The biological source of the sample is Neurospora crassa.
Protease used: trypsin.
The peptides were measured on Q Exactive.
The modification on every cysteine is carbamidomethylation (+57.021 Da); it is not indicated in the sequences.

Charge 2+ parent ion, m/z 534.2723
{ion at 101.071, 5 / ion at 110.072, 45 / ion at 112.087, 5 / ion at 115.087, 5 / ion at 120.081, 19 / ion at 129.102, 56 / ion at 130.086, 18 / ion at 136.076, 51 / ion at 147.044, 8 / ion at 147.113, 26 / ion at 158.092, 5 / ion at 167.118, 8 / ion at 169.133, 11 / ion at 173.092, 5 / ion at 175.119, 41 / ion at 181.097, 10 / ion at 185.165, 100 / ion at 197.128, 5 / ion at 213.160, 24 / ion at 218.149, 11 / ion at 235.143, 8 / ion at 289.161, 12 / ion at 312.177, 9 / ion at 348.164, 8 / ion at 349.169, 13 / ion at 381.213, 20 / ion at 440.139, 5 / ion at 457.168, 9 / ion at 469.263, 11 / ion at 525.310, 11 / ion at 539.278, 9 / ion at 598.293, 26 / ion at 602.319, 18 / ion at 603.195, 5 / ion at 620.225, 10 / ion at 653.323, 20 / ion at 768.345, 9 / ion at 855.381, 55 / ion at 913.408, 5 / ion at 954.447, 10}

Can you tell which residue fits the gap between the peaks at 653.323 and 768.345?
A difference of 115.022 is observed; it matches aspartate (D), residue mass 115.027.

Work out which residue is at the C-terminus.
Lysine (K).

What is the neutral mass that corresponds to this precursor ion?
The value is 1066.530 Da, the product of (m/z − 1.00728) and 2.

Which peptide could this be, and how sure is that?
IVSDNGTYAK
Probability correct: 99%

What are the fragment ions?
| m/z | ion |
|---|---|
| 185.165 | a2 |
| 129.102 | y1-H2O |
| 855.381 | y8 |
| 136.076 | immonium Y |
| 147.113 | y1 |
| 213.160 | b2 |
| 381.213 | y3 |
| 653.323 | y6 |
| 130.086 | y1-NH3 |
| 218.149 | y2 |
| 954.447 | y9 |
| 539.278 | y5 |
| 768.345 | y7 |

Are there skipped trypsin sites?
Zero.

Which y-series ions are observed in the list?
y1, y2, y3, y5, y6, y7, y8 and y9.

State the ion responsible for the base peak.
The identity of the m/z 185.165 peak is a2: the first 2 residues (IV), charge 1+, minus CO.

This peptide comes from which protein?
Nucleolar protein 56 (NCU06943, Q7S0H3), residues 212 to 221.